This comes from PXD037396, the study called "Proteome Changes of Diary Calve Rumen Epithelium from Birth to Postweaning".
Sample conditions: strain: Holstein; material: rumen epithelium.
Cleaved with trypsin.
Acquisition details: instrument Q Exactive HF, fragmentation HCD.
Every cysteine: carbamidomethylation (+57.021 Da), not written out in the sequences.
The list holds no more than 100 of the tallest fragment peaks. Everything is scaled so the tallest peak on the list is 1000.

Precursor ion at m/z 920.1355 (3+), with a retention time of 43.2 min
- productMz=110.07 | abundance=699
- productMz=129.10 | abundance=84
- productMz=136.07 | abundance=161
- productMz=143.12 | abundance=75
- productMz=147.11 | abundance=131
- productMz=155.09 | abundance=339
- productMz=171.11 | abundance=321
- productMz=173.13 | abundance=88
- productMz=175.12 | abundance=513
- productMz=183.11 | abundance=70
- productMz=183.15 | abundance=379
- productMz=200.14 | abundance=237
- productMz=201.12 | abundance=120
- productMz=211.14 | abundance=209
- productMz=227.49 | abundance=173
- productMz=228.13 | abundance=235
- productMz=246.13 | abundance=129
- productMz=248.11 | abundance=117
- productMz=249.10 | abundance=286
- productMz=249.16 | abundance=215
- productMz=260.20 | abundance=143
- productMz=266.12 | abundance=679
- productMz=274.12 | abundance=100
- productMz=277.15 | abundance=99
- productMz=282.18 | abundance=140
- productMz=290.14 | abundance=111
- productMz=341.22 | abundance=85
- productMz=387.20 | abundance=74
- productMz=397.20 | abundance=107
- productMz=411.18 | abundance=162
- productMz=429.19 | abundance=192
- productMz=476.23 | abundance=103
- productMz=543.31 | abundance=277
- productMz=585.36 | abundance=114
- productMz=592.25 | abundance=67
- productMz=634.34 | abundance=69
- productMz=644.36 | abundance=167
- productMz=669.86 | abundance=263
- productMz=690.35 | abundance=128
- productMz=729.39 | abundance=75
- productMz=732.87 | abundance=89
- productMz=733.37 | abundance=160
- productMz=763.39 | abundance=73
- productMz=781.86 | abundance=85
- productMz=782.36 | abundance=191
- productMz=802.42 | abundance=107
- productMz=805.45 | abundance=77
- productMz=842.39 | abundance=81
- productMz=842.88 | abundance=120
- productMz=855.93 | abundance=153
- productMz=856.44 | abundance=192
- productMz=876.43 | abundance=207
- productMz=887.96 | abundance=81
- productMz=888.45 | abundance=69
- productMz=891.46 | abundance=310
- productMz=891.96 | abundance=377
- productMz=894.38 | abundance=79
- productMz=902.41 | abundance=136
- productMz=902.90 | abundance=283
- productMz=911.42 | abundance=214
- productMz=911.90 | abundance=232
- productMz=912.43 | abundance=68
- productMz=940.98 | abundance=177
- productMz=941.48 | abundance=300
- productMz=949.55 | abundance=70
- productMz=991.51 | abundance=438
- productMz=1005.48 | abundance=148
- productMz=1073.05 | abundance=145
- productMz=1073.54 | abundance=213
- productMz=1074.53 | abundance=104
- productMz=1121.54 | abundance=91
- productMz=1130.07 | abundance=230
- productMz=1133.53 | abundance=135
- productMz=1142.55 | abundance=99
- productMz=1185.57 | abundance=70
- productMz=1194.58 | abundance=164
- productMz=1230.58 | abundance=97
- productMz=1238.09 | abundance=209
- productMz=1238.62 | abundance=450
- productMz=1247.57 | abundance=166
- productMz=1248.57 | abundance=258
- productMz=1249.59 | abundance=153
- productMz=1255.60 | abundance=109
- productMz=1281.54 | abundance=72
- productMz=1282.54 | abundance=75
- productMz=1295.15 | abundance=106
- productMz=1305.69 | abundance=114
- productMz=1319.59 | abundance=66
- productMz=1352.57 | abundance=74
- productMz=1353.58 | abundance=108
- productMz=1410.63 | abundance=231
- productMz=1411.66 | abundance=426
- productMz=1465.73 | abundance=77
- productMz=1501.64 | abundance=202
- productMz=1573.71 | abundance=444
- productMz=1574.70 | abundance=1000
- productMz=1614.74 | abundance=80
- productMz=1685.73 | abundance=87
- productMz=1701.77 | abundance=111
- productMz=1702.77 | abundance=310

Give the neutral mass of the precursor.
2757.385 Da, where the mass equals 3 times (m/z − 1.00728).

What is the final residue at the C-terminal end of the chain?
Arginine, written R.

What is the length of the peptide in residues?
Number of residues: 25.

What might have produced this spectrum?
VALSENYTVASVADASLNYRPHPQR - near certain

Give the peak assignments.
| m/z | ion |
|---|---|
| 175.12 | y1 |
| 634.34 | y5 |
| 669.86 | y11++ |
| 855.93 | y15++ |
| 891.46 | y16++ |
| 940.98 | y17++ |
| 991.51 | y18++ |
| 1073.05 | y19++ |
| 1130.07 | y20++ |
| 1194.58 | y21++ |
| 1238.09 | y22++ |
| 171.11 | b2 |
| 1305.69 | b13 |
| 387.20 | y6-NH3++ |
| 1121.54 | y20-NH3++ |
| 1185.57 | y21-H2O++ |
| 143.12 | a2 |
| 110.07 | imm. H |
| 136.07 | imm. Y |
| 891.96 | y16++ M+1 |
| 941.48 | y17++ M+1 |
Further peaks fit a co-eluting peptide: HQYYNQEWTLWDR [z=2] - b2 266.12, y2 290.14, b3 429.19, y3 476.23, b4 592.25, y6 876.43, y7 1005.48, y8 1133.53, y9 1247.57, y10 1410.63, y11 1573.71, y12 1701.77